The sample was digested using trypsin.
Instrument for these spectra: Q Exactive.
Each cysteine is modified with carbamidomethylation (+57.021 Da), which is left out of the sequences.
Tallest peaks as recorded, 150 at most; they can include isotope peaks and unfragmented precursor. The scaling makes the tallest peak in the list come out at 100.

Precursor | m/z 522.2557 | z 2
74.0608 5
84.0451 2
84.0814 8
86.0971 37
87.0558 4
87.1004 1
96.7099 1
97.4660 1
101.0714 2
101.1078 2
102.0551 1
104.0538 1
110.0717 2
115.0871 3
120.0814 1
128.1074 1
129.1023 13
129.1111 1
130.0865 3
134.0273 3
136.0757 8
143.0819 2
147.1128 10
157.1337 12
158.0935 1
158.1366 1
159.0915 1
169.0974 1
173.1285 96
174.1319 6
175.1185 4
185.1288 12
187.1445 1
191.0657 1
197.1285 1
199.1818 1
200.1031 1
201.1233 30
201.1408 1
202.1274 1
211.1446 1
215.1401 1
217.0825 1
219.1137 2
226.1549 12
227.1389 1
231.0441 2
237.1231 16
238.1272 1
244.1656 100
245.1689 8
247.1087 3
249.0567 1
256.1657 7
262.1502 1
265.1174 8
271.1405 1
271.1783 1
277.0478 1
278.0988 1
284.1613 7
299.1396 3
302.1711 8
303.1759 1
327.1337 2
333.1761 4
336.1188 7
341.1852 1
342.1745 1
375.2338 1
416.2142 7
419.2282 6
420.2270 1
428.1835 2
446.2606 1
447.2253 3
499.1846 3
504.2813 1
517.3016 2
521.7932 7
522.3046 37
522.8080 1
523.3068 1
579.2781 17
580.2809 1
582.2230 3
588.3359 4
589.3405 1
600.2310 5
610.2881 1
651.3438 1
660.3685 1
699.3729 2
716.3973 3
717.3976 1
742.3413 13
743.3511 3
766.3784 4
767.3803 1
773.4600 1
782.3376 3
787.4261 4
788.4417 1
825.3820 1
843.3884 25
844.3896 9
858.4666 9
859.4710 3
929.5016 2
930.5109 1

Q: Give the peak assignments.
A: [(147.1128, "y1+ +K"), (244.1656, "y2+ +P"), (416.2142, "y4+ +GD"), (579.2781, "y5+ +Y"), (742.3413, "y6+ +Y"), (843.3884, "y7+ +T"), (201.1233, "b2+ +SL"), (302.1711, "b3+ +T"), (129.1023, "y1-H2O+"), (130.0865, "y1-NH3+"), (226.1549, "y2-H2O+"), (227.1389, "y2-NH3+"), (341.1852, "y3-H2O+"), (825.3820, "y7-H2O+"), (284.1613, "b3-H2O+"), (447.2253, "b4-H2O+"), (610.2881, "b5-H2O+"), (782.3376, "b7-H2O+"), (173.1285, "a2+"), (187.1445, "int LT-CO"), (197.1285, "int LT-H2O"), (215.1401, "int LT"), (237.1231, "int TY-CO"), (247.1087, "int TY-H2O"), (265.1174, "int TY"), (299.1396, "int YY-CO"), (327.1337, "int YY"), (336.1188, "int YGD"), (428.1835, "int TYY"), (499.1846, "int YYGD"), (74.0608, "Imm-T"), (84.0814, "Imm-K-NH3"), (86.0971, "Imm-L/I"), (101.1078, "Imm-K"), (136.0757, "Imm-Y"), (87.1004, "Imm-L/I isotope"), (174.1319, "a2+ isotope"), (202.1274, "b2+ isotope"), (238.1272, "int TY-CO isotope"), (245.1689, "y2+ isotope"), (303.1759, "b3+ isotope"), (580.2809, "y5+ isotope"), (743.3511, "y6+ isotope"), (844.3896, "y7+ isotope")]

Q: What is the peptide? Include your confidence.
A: {"SLTYYGDPK": "99%"}
Looks chimeric with: LAAAQAALGEK, charge 2, m/z 521.80; its peaks: b2+ 185.1288, b3+ 256.1657, y3+ 333.1761, y4+ 446.2606, y5+ 517.3016, y6+ 588.3359, y7+ 716.3973, y8+ 787.4261, y9+ 858.4666, y10+ 929.5016